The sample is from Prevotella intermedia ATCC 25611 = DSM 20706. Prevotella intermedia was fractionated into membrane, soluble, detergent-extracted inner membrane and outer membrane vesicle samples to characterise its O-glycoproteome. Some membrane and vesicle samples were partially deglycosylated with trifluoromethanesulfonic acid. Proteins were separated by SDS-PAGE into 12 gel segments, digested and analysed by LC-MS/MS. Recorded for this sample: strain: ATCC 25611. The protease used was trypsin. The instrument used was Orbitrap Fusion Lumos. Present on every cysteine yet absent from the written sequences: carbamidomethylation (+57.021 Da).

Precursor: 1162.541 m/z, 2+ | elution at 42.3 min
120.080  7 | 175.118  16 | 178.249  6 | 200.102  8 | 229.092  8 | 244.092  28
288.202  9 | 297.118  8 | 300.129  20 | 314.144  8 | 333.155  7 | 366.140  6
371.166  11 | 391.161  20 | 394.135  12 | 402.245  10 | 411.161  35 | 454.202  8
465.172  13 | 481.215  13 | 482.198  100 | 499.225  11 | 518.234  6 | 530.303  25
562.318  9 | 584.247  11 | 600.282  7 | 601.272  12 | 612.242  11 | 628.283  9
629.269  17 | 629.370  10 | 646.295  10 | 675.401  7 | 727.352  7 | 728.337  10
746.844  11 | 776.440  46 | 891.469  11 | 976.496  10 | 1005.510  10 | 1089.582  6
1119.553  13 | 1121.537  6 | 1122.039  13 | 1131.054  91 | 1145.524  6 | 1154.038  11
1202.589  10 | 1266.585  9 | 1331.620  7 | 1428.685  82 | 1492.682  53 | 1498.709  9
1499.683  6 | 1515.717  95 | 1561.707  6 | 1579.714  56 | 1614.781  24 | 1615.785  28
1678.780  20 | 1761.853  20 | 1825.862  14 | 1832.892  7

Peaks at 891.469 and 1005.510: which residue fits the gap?
The spacing of 114.041 matches asparagine (N), whose residue mass is 114.043.

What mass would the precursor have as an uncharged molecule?
By the relation M = (m/z − 1.00728) × 2, M is 2323.067 Da.

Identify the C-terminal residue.
Arginine, R.

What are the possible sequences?
QANNAFVSPEM[Oxidation]NNDFVQNLR
Assignment confidence: very high

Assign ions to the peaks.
{"120.080": "imm F", "175.118": "y1", "200.102": "b2", "229.092": "int NN", "288.202": "y2", "297.118": "b3-17", "300.129": "int ANN", "314.144": "b3", "333.155": "int NAF", "371.166": "int ANNA", "402.245": "y3", "411.161": "b4-17", "481.215": "b5-18", "482.198": "b5-17", "499.225": "b5", "530.303": "y4", "628.283": "b6-18", "629.269": "b6-17", "629.370": "y5", "646.295": "b6", "727.352": "b7-18", "728.337": "b7-17", "746.844": "y12^2", "776.440": "y6", "891.469": "y7", "1005.510": "y8", "1119.553": "y9", "1202.589": "y10-64", "1266.585": "y10", "1428.685": "y12-64", "1492.682": "y12", "1515.717": "y13-64", "1561.707": "y13-18", "1579.714": "y13", "1614.781": "y14-64", "1615.785": "y14-64+i", "1678.780": "y14", "1761.853": "y15-64", "1825.862": "y15", "1832.892": "y16-64"}